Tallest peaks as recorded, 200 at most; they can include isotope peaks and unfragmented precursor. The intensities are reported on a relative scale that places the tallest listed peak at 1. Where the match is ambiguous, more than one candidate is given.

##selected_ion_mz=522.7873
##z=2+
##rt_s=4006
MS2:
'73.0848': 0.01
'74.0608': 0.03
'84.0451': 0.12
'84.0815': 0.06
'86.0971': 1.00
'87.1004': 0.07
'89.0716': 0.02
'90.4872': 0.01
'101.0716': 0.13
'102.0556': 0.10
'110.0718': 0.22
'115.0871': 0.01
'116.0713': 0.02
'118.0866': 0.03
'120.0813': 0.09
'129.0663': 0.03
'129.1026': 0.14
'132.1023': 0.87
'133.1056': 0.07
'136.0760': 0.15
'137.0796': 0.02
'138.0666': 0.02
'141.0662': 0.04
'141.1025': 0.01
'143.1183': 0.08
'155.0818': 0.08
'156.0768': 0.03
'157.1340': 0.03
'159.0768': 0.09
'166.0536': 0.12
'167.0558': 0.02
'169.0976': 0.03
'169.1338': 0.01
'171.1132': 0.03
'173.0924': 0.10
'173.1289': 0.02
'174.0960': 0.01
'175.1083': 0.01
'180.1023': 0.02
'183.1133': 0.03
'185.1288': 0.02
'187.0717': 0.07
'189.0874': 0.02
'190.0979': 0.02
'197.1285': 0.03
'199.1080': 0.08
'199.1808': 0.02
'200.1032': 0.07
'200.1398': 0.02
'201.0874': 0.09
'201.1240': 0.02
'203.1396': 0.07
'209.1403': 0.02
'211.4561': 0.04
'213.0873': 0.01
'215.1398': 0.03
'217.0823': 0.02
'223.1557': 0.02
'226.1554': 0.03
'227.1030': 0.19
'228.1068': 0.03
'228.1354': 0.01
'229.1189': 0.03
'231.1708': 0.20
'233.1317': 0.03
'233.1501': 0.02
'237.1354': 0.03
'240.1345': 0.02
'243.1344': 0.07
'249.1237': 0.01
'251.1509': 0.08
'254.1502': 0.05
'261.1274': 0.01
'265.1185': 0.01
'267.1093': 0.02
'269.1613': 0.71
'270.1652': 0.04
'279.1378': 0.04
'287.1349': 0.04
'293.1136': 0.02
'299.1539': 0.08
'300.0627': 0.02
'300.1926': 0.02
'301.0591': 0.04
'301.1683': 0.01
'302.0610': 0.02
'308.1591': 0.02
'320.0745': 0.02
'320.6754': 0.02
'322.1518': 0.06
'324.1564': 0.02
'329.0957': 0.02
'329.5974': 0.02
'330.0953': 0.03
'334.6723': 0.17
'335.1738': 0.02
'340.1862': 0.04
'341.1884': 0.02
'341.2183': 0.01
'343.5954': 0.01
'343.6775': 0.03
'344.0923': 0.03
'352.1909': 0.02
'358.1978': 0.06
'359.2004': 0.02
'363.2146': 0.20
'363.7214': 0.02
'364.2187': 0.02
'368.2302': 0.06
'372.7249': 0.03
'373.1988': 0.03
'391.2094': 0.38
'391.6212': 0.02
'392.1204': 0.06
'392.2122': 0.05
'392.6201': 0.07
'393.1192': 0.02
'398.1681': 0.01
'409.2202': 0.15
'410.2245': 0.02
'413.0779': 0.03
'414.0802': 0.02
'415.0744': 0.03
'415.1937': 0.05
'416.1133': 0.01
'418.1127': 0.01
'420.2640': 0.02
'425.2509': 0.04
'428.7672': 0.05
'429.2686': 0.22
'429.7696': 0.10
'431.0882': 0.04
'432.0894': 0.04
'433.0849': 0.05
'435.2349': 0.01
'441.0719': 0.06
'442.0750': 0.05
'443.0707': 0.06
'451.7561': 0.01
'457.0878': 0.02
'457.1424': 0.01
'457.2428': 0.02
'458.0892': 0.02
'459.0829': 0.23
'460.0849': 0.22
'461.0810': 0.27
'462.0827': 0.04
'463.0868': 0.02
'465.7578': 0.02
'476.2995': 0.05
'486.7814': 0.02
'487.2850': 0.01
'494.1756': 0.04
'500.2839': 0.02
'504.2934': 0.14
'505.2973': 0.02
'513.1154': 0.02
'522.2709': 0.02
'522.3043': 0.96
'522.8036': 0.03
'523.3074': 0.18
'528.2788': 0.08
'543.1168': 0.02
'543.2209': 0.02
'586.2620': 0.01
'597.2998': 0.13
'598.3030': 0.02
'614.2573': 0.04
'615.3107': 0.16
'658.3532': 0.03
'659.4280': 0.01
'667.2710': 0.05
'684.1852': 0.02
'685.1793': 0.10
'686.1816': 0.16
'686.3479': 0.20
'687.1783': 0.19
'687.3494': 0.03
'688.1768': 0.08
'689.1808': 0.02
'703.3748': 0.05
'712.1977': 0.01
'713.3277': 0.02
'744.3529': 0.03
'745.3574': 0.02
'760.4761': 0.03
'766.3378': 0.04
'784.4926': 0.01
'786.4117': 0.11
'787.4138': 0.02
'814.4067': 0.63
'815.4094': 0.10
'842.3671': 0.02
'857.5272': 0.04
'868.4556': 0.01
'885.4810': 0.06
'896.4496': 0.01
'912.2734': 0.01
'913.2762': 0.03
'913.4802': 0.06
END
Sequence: REEISAQVL
Confidence in the match: confident, 98%
Modifications: none; Calculated mass: 1043.5611 Da; Bonds covered: 6 of 8; Source protein: Golgi-specific brefeldin A-resistance guanine nucleotide exchange factor 1 (GBF1, Q92538)
Identified fragments: 132.1023 [y1], 231.1708 [y2], 415.1937 [b3], 528.2788 [b4], 615.3107 [b5], 308.1591 [b5^2+], 686.3479 [b6], 343.6775 [b6^2+], 814.4067 [b7], 913.4802 [b8], 457.2428 [b8^2+], 341.2183 [y3-H2O], 398.1681 [b3-NH3], 597.2998 [b5-H2O], 299.1539 [b5-H2O^2+], 334.6723 [b6-H2O^2+], 896.4496 [b8-NH3], 500.2839 [a4], 658.3532 [a6], 786.4117 [a7], 885.4810 [a8], 287.1349 [internal SAQ], 84.0451 [imm(E-H2O)], 86.0971 [imm(L/I)], 101.0716 [imm(Q)], 102.0556 [imm(E)], 87.1004 [imm(L/I) isotope], 133.1056 [y1 isotope], 335.1738 [b6-H2O^2+ isotope], 598.3030 [b5-H2O isotope], 687.3494 [b6 isotope], 787.4138 [a7 isotope], 815.4094 [b7 isotope]

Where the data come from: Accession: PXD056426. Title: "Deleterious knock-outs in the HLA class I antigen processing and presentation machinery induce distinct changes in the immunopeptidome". Derived from Homo sapiens. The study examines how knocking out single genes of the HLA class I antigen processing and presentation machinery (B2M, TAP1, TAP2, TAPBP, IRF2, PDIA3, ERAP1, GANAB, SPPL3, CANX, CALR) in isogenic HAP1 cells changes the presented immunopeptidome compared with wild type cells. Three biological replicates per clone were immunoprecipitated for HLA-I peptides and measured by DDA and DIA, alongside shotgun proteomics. HLA-I complexes immunoprecipitated with cross-linked W6/32 antibody from 10^8 cells, C18 desalting, iRT spike-in; Easy-nLC 1200 with 450 mm C18 column, 120 min gradient, Q Exactive HF-X, DDA Top20 and DIA. Digestion: none; peptides measured without protease treatment. MS/MS fragmentation: HCD.